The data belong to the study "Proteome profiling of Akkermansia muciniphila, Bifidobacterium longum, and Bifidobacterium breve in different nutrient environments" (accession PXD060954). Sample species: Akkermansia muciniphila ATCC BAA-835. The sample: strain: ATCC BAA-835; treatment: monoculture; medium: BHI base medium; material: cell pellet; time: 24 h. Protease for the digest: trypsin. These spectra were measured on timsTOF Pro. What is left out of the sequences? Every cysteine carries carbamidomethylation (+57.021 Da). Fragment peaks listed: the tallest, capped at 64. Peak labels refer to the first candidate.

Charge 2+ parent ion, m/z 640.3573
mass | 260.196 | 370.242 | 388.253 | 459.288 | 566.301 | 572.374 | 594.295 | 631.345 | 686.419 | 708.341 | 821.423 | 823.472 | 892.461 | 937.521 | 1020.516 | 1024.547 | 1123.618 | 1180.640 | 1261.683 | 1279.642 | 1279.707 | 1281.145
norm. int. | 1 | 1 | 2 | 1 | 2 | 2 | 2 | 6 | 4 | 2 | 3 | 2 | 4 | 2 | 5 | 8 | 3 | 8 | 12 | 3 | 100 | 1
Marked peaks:
260.196 y2
370.242 y3-H2O
388.253 y3
459.288 y4
566.301 a6
572.374 y5
594.295 b6
631.345 precursor-H2O++
686.419 y6
708.341 b7
821.423 b8
823.472 y7
892.461 b9
937.521 y8
1020.516 b10
1024.547 y9
1123.618 y10
1180.640 y11
1279.707 precursor
Leading candidate: VGVSNHNLAQIK (prob. 99%)
Modified residues: none
Monoisotopic mass: 1278.7044 Da
Cleavages seen: 10 of 11
Protein: Aldo/keto reductase (Amuc_1807, B2UN14)
Residues: 140-151
Species: Akkermansia muciniphila
Residues whose order the peaks leave open: I11-K12